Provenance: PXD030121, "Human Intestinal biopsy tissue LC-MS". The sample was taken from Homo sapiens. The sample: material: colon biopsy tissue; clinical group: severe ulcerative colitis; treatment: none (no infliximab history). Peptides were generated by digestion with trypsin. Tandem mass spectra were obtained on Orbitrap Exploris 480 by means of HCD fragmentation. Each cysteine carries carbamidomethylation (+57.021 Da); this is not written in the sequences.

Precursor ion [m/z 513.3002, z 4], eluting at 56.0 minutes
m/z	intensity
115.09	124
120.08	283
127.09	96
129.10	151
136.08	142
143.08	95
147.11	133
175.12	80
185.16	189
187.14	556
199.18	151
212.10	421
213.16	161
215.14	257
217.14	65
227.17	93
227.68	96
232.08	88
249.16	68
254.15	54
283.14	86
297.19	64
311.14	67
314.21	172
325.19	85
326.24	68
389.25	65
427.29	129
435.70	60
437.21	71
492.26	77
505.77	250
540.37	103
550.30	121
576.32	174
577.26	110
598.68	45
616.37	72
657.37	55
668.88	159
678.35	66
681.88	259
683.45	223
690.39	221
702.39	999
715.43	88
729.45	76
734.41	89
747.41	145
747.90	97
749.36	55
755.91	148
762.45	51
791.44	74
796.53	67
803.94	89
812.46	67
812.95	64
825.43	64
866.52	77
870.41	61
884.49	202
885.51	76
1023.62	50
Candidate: TLVLLMGK[Carbamyl]EGVHGGLINKK [80%]
Precursor neutral mass: 2049.172 Da
Assigned peaks:
115.09	124	n/a
120.08	283	n/a
127.09	96	n/a
129.10	151	y1-H2O
136.08	142	n/a
143.08	95	n/a
147.11	133	y1
175.12	80	n/a
185.16	189	n/a
187.14	556	a2
199.18	151	n/a
212.10	421	n/a
213.16	161	n/a
215.14	257	b2
217.14	65	n/a
227.17	93	n/a
227.68	96	n/a
232.08	88	n/a
249.16	68	n/a
254.15	54	n/a
283.14	86	n/a
297.19	64	n/a
311.14	67	n/a
314.21	172	b3
325.19	85	n/a
326.24	68	internal-LVL
389.25	65	y3
427.29	129	b4
435.70	60	n/a
437.21	71	n/a
492.26	77	n/a
505.77	250	n/a
540.37	103	b5
550.30	121	n/a
576.32	174	y11²⁺
577.26	110	n/a
598.68	45	n/a
616.37	72	n/a
657.37	55	n/a
668.88	159	n/a
678.35	66	n/a
681.88	259	y13-NH3²⁺
683.45	223	n/a
690.39	221	y13²⁺
702.39	999	n/a
715.43	88	n/a
729.45	76	y7
734.41	89	n/a
747.41	145	y14-NH3²⁺
747.90	97	n/a
749.36	55	n/a
755.91	148	y14²⁺
762.45	51	n/a
791.44	74	n/a
796.53	67	n/a
803.94	89	y15-NH3²⁺
812.46	67	y15²⁺
812.95	64	n/a
825.43	64	n/a
866.52	77	y8
870.41	61	n/a
884.49	202	n/a
885.51	76	n/a
1023.62	50	n/a